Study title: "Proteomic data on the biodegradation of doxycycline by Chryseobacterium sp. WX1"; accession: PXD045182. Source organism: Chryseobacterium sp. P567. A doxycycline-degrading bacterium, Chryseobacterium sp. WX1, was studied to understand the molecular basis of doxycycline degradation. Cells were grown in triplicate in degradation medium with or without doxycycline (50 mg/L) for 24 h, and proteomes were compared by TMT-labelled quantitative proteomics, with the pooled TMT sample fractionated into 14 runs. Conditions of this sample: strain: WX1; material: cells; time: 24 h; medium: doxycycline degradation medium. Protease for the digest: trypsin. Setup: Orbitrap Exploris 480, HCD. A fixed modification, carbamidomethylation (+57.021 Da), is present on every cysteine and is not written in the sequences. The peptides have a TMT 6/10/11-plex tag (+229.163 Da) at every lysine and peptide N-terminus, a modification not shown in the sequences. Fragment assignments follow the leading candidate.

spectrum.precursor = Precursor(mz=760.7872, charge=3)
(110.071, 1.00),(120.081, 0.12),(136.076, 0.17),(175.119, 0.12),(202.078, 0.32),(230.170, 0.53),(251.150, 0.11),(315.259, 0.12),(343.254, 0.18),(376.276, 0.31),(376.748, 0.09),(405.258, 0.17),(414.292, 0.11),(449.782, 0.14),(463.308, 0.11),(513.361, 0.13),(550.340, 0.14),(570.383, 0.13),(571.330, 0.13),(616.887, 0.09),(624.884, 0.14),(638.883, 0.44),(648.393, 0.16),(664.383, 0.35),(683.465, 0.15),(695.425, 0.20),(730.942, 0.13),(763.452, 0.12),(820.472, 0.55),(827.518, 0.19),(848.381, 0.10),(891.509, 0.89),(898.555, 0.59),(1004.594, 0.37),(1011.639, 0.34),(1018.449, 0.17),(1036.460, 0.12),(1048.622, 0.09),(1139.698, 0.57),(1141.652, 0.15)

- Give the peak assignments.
  - 376.276: y1
- 463.308: y2
- 550.340: y3
- 664.383: y4
- 763.452: y5
- 820.472: y6
- 891.509: y7
- 1004.594: y8
- 1141.652: y9
- 571.330: y9 2+
- 343.254: b1
- 414.292: b2
- 513.361: b3
- 570.383: b4
- 683.465: b5
- 827.518: b7
- 898.555: b8
- 1011.639: b9
- 1139.698: b10
- 638.883: b11 2+
- 695.425: b12 2+
- 730.942: b13 2+
- 315.259: a1
- 251.150: internal-HL
- 110.071: immonium H
- 230.170: tag ion

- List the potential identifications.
  IAVGISGAIQHLAGVNSSK (prob. 99%)

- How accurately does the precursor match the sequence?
  The error is +1.3 ppm relative to the theoretical m/z of 760.7862.

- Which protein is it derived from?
  Electron transfer flavoprotein subunit alpha (AOB46_13005, A0A0N0ZXJ1, Chryseobacterium indologenes), residues 256 to 274.

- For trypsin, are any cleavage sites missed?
  Missed cleavages: none.